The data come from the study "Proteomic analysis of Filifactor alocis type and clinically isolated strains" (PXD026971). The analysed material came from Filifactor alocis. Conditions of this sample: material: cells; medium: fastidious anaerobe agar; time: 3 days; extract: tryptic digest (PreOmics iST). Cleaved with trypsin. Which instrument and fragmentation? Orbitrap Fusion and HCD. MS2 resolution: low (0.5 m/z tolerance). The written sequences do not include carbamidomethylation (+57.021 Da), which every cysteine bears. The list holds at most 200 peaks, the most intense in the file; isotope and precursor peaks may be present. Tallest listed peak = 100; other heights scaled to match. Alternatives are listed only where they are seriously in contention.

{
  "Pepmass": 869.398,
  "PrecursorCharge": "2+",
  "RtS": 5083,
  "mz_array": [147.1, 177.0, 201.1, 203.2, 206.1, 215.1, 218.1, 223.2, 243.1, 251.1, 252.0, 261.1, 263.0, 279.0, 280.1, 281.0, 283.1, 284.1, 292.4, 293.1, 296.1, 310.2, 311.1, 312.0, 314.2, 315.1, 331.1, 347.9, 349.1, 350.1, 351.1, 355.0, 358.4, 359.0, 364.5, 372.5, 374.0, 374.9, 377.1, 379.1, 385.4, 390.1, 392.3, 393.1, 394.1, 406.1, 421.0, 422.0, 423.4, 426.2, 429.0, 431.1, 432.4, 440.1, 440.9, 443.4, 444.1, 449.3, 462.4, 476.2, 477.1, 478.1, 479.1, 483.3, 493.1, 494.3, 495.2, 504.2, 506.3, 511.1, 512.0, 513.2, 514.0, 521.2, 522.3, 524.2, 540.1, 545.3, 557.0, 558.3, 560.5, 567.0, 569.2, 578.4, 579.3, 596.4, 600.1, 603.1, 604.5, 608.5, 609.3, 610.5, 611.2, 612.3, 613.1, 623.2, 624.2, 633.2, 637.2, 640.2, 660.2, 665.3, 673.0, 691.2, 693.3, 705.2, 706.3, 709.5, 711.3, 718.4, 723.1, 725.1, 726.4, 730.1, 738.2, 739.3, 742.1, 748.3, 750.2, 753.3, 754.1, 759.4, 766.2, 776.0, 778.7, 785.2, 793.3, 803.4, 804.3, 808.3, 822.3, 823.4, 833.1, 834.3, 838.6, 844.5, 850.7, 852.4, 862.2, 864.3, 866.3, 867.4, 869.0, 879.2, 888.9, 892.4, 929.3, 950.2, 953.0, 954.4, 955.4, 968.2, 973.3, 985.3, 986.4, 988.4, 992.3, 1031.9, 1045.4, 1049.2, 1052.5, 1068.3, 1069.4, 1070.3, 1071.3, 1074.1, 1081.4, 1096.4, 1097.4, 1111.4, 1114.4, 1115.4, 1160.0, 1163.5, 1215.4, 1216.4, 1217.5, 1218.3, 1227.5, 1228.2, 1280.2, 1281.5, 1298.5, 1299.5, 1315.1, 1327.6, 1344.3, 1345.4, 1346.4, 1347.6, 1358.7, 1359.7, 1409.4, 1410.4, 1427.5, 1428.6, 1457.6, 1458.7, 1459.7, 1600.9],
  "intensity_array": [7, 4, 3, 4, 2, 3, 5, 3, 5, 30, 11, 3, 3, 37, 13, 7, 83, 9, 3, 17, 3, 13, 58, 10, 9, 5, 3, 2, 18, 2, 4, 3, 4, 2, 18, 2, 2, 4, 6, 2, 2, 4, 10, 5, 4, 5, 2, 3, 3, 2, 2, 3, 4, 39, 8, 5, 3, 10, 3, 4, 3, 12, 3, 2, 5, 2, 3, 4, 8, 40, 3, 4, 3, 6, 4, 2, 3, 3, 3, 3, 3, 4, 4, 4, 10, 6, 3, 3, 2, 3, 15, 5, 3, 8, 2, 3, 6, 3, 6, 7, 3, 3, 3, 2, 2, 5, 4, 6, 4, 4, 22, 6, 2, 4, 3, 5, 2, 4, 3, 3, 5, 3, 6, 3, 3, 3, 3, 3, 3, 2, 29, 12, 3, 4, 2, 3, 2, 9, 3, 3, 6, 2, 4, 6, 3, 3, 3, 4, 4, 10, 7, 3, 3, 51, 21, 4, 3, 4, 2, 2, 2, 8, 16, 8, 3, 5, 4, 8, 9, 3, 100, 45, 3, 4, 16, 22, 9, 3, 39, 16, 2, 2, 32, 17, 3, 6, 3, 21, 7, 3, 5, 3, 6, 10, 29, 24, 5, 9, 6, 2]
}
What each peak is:
218.1,y2
349.1,y3
478.1,y4
609.3,y5
723.1,y6
822.3,y7
985.3,y8
1114.4,y9
1227.5,y10
1298.5,y11
1427.5,y12
311.1,b2
440.1,b3
511.1,b4
624.2,b5
753.3,b6
1096.4,y9-H2O
1097.4,y9-NH3
1281.5,y11-NH3
293.1,b2-H2O
422.0,b3-H2O
283.1,a2
350.1,y3 M+1
440.9,b3 M+1
479.1,y4 M+1
512.0,b4 M+1
610.5,y5 M+1
823.4,y7 M+1
986.4,y8 M+1
1115.4,y9 M+1
1299.5,y11 M+1
1428.6,y12 M+1
Call: FYEAIEYVNMEMAK (confidence 99%)
Mods: none
Elemental formula: C79H116N16O24S2
Calculated monoisotopic mass: 1736.7790 Da
Matched intensity: 47%
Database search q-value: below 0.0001
Protein: Arginine biosynthesis bifunctional protein ArgJ (argJ, D6GTX8)
Residues whose order the peaks leave open: F1-Y2, A13-K14